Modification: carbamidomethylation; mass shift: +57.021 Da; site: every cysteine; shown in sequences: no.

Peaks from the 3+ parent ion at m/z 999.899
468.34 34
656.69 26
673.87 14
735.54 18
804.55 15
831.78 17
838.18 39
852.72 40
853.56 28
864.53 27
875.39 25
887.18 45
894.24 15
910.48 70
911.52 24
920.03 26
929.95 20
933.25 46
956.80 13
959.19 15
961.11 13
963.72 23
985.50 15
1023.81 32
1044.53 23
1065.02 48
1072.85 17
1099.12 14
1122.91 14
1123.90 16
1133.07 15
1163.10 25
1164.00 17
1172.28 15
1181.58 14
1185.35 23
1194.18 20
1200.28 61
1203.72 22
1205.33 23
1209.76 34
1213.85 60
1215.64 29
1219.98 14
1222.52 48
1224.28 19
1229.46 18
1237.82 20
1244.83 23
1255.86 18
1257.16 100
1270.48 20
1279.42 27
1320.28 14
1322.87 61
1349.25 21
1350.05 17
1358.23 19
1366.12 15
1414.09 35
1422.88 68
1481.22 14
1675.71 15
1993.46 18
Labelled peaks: 468.34: y4, 656.69: b7, 735.54: b8-H2O, 852.72: b9, 853.56: b9 iso1, 910.48: y8, 911.52: y8 iso1, 929.95: b20-H2O(2+), 1023.81: y9, 1065.02: y21-H2O(2+), 1122.91: y10, 1200.28: b25-H2O(2+), 1219.98: b14, 1222.52: y24(2+), 1257.16: b26-H2O(2+), 1349.25: b28-H2O(2+), 1358.23: b28(2+)
Hits:
1. EIAGAITPVPGGVGPLTITMVLNNTLLAEK[Label:13C(6)15N(2)], 75%

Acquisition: Material from Staphylococcus aureus subsp. aureus str. Newman was analysed. The protease here was trypsin. Dissociation method: CID. Fragment masses are of low resolution, good to about 0.5 m/z.